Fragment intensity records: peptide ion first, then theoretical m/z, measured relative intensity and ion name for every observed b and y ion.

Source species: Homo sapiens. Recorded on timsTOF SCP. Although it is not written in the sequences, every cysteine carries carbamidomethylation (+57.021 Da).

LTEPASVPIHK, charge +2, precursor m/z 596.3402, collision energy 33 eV
* 344.182 | 72 <b(3)>
* 397.256 | 51 <y(3)>
* 494.309 | 59 <y(4)>
* 512.271 | 51 <b(5)>
* 593.377 | 100 <y(5)>
* 680.409 | 71 <y(6)>
* 751.446 | 40 <y(7)>
* 848.499 | 90 <y(8)>
* 977.541 | 10 <y(9)>

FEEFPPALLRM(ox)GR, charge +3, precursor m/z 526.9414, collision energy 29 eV
* 277.118 | 52 <b(2)>
* 324.684 | 100 <y(5)^2>
* 648.361 | 53 <y(5)>
* 702.853 | 48 <b(12)^2>
* 716.374 | 14 <y(12)^2>
* 761.445 | 29 <y(6)>
* 818.372 | 28 <b(7)>
* 931.456 | 68 <b(8)>

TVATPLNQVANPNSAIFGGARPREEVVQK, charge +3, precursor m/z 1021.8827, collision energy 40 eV
* 272.160 | 46 <b(3)>
* 373.208 | 100 <b(4)>
* 374.240 | 79 <y(3)>
* 470.261 | 47 <b(5)>
* 583.345 | 60 <b(6)>
* 697.388 | 58 <b(7)>
* 736.902 | 80 <y(13)^2>
* 825.446 | 72 <b(8)>
* 924.515 | 40 <b(9)>
* 929.500 | 28 <y(17)^2>
* 978.026 | 57 <y(18)^2>
* 995.552 | 71 <b(10)>
* 1035.048 | 46 <y(19)^2>
* 1070.567 | 96 <y(20)^2>
* 1109.595 | 62 <b(11)>
* 1120.101 | 40 <y(21)^2>
* 1184.130 | 53 <y(22)^2>
* 1241.151 | 36 <y(23)^2>
* 1320.691 | 21 <b(13)>
* 1346.220 | 54 <y(25)^2>
* 1432.262 | 56 <y(27)^2>